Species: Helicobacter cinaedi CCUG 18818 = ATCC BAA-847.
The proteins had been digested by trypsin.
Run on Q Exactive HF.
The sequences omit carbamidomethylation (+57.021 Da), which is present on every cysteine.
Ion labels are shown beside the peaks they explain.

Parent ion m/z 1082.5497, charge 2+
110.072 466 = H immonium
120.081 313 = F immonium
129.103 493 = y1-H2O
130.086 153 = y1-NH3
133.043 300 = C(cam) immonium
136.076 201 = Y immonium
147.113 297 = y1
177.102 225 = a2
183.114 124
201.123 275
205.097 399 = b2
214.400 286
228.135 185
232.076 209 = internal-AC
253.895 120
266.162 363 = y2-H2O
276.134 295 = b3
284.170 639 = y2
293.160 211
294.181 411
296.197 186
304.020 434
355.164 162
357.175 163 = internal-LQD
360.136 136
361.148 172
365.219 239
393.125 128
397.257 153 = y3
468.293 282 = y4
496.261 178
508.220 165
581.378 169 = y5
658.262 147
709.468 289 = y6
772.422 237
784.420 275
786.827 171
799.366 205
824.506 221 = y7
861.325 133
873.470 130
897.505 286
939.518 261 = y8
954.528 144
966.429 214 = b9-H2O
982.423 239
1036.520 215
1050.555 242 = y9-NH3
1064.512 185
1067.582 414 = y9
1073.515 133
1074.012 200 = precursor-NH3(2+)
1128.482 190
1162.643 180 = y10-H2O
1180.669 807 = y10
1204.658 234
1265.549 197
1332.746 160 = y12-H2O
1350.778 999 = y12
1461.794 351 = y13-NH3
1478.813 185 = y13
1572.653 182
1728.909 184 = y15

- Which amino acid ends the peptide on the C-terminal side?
  The residue is lysine (K).

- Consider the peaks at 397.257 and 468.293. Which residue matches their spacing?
  Taking the difference yields 71.036, in agreement with alanine (A), residue mass 71.037.

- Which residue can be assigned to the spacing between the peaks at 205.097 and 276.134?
  With a residue mass of 71.037, alanine (A) matches the gap of 71.037.

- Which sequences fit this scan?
  GFACSYQGILQDDKLALHK (confidence 99%)